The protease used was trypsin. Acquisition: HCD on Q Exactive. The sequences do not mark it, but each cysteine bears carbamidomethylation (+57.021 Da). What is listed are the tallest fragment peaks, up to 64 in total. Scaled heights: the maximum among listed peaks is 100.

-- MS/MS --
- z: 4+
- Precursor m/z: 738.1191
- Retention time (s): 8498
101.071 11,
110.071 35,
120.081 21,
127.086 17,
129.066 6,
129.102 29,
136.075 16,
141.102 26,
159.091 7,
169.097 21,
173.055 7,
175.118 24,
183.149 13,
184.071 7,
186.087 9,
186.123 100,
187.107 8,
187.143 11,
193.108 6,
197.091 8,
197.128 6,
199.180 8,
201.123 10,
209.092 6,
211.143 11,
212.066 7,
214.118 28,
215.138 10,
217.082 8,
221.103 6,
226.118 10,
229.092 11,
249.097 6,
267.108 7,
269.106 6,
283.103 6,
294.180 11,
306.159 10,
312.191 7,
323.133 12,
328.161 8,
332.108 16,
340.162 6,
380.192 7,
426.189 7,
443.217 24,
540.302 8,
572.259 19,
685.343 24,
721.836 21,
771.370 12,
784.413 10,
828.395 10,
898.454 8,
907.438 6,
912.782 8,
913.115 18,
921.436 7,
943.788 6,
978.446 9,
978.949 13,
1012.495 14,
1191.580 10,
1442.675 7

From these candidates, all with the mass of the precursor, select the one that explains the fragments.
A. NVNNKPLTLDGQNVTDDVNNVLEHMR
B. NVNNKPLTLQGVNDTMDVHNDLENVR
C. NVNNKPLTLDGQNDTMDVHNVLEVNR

Option A.

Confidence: 99%
Annotated peaks: 101.071 imm Q; 110.071 imm H; 173.055 internal DG; 175.118 y1; 183.149 internal PL-28; 186.087 internal GQ; 186.123 a2; 187.143 internal LT-28; 197.091 b2-17; 197.128 internal LT-18; 201.123 internal VT; 211.143 internal PL; 214.118 b2; 215.138 internal LT; 217.082 internal TD; 229.092 internal NN; 249.097 internal EH-18; 267.108 internal EH; 269.106 internal HM; 294.180 internal PLT-18; 306.159 y2; 312.191 internal PLT; 328.161 b3; 332.108 internal TDD; 380.192 internal LEH; 426.189 y3-17; 443.217 y3; 540.302 internal PLTLD; 572.259 y4; 685.343 y5; 721.836 y12^2; 771.370 y13^2; 784.413 y6; 828.395 y14^2; 898.454 y7; 912.782 y24^3; 913.115 y24^3 13C; 978.446 y17^2; 978.949 y17^2 13C; 1012.495 y8; 1442.675 y12